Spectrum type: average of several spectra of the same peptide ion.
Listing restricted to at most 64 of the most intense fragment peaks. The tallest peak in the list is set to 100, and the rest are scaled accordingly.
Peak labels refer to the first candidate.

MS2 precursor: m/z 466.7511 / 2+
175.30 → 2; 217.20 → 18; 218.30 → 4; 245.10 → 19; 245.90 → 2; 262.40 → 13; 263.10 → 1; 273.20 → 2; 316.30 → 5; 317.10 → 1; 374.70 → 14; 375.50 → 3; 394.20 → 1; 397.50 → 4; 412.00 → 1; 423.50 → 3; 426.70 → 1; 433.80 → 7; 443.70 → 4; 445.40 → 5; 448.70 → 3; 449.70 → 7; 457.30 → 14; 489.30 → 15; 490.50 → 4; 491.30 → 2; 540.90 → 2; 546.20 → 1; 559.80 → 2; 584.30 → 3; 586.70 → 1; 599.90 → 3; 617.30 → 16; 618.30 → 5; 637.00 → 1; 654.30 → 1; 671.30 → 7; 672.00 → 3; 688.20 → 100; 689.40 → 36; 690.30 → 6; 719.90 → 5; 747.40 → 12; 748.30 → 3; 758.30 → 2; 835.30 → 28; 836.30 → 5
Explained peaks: y2 (262.40), y4 (489.30), y5 (617.30), y6 (688.20), y7 (835.30), b2 (245.10), b3 (316.30), b7 (758.30), a2 (217.20), y5 13C (618.30), y7 13C (836.30)
Peptide: PFAQNISR (almost certain, 99%)
Chemical formula: C41H65N13O12
Cleavages seen: 6 of 7

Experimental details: Species: Escherichia coli. The spectra were recorded with CID fragmentation. Fragment tolerance: 0.5 m/z.